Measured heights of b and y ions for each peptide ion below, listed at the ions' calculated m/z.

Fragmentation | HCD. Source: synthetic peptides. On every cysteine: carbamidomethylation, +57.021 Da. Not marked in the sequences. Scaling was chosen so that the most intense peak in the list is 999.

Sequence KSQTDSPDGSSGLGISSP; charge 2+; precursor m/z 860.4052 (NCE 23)
#1 116.07	629 [y_1]
#2 203.10	619 [y_2]
#3 216.13	20 [b_2]
#4 290.13	360 [y_3]
#5 344.19	60 [b_3]
#6 403.22	40 [y_4]
#7 445.24	70 [b_4]
#8 460.24	130 [y_5]
#9 560.27	190 [b_5]
#10 573.32	60 [y_6]
#11 574.25	70 [b_12++]
#12 630.35	60 [y_7]
#13 630.79	190 [b_13++]
#14 647.30	350 [b_6]
#15 659.30	879 [b_14++]
#16 715.84	999 [b_15++]
#17 717.38	60 [y_8]
#18 759.36	539 [b_16++]
#19 802.87	689 [b_17++]
#20 804.41	30 [y_9]
#21 859.38	140 [b_8]
#22 861.43	40 [y_10]
#23 916.40	80 [b_9]
#24 1003.43	170 [b_10]
#25 1073.51	180 [y_12]
#26 1090.46	120 [b_11]
#27 1147.49	130 [b_12]
#28 1160.54	50 [y_13]
#29 1260.57	330 [b_13]
#30 1317.59	250 [b_14]
#31 1430.68	290 [b_15]
#32 1517.71	100 [b_16]

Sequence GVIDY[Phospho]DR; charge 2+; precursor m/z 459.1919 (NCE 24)
#1 157.10	220 [b_2]
#2 175.12	70 [y_1]
#3 270.18	50 [b_3]
#4 290.15	20 [y_2]
#5 381.15	809 [y_5++]
#6 430.68	10 [y_6++]
#7 533.18	230 [y_3]
#8 648.20	949 [y_4]
#9 743.26	10 [b_6]
#10 761.29	999 [y_5]

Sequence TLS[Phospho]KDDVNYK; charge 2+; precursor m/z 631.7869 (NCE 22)
#1 147.11	230 [y_1]
#2 215.14	200 [b_2]
#3 310.18	240 [y_2]
#4 382.14	130 [b_3]
#5 424.22	250 [y_3]
#6 441.22	70 [y_7++]
#7 510.23	80 [b_4]
#8 523.29	470 [y_4]
#9 524.72	999 [y_8++]
#10 625.26	130 [b_5]
#11 638.31	200 [y_5]
#12 740.29	220 [b_6]
#13 753.34	340 [y_6]
#14 839.35	140 [b_7]
#15 881.44	340 [y_7]
#16 953.40	180 [b_8]
#17 1048.43	350 [y_8]
#18 1116.46	140 [b_9]

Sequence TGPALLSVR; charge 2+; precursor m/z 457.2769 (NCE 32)
#1 159.08	120 [b_2]
#2 175.12	90 [y_1]
#3 256.13	130 [b_3]
#4 274.19	30 [y_2]
#5 327.17	80 [b_4]
#6 361.22	330 [y_3]
#7 378.24	999 [y_7++]
#8 406.75	50 [y_8++]
#9 440.25	50 [b_5]
#10 474.30	789 [y_4]
#11 587.39	899 [y_5]
#12 658.42	799 [y_6]
#13 755.48	350 [y_7]
#14 812.50	120 [y_8]

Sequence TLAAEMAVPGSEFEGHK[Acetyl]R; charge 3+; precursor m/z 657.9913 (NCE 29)
#1 175.12	70 [y_1]
#2 215.14	430 [b_2]
#3 286.18	200 [b_3]
#4 345.22	10 [y_2]
#5 357.21	50 [b_4]
#6 408.21	10 [y_6++]
#7 539.30	70 [y_4]
#8 544.76	40 [y_9++]
#9 593.29	999 [y_10++]
#10 617.30	30 [b_6]
#11 642.82	200 [y_11++]
#12 668.35	50 [y_5]
#13 678.34	60 [y_12++]
#14 688.33	10 [b_7]
#15 743.86	50 [y_13++]
#16 808.38	30 [y_14++]
#17 815.42	60 [y_6]
#18 843.90	10 [y_15++]
#19 879.42	50 [y_16++]
#20 944.46	30 [y_7]
#21 1031.49	20 [y_8]
#22 1088.51	60 [y_9]
#23 1185.56	749 [y_10]
#24 1284.63	40 [y_11]

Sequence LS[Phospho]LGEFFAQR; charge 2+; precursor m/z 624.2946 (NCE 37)
#1 175.12	300 [y_1]
#2 281.09	70 [b_2]
#3 303.18	110 [y_2]
#4 374.21	260 [y_3]
#5 521.28	430 [y_4]
#6 668.35	709 [y_5]
#7 797.39	240 [y_6]
#8 854.42	999 [y_7]
#9 967.50	200 [y_8]

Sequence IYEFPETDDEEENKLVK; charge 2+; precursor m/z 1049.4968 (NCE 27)
#1 147.11	90 [y_1]
#2 246.18	90 [y_2]
#3 277.15	629 [b_2]
#4 359.27	80 [y_3]
#5 406.20	999 [b_3]
#6 487.36	30 [y_4]
#7 553.27	210 [b_4]
#8 601.40	70 [y_5]
#9 650.32	30 [b_5]
#10 660.32	40 [y_11++]
#11 724.84	30 [y_12++]
#12 730.45	50 [y_6]
#13 773.37	989 [y_13++]
#14 779.36	30 [b_6]
#15 846.90	649 [y_14++]
#16 859.49	60 [y_7]
#17 880.41	20 [b_7]
#18 911.42	200 [y_15++]
#19 926.91	10 [b_15++]
#20 988.53	90 [y_8]
#21 992.95	130 [y_16++]
#22 995.44	10 [b_8]
#23 1103.56	110 [y_9]
#24 1110.46	20 [b_9]
#25 1218.58	110 [y_10]
#26 1319.63	130 [y_11]
#27 1448.68	80 [y_12]
#28 1545.73	999 [y_13]
#29 1692.80	70 [y_14]
#30 1821.84	40 [y_15]
#31 1852.81	20 [b_15]
#32 1951.88	10 [b_16]

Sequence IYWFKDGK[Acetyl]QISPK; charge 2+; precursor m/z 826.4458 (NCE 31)
#1 147.11	160 [y_1]
#2 244.17	739 [y_2]
#3 277.15	519 [b_2]
#4 331.20	589 [y_3]
#5 444.28	120 [y_4]
#6 463.23	360 [b_3]
#7 521.80	230 [y_9++]
#8 572.34	100 [y_5]
#9 595.33	360 [y_10++]
#10 610.30	90 [b_4]
#11 688.37	999 [y_11++]
#12 742.45	30 [y_6]
#13 769.90	460 [y_12++]
#14 799.47	500 [y_7]
#15 853.42	90 [b_6]
#16 914.49	809 [y_8]
#17 1042.59	829 [y_9]
#18 1080.55	40 [b_8]
#19 1189.66	769 [y_10]
#20 1208.61	100 [b_9]
#21 1321.69	80 [b_10]
#22 1375.74	400 [y_11]
#23 1408.73	80 [b_11]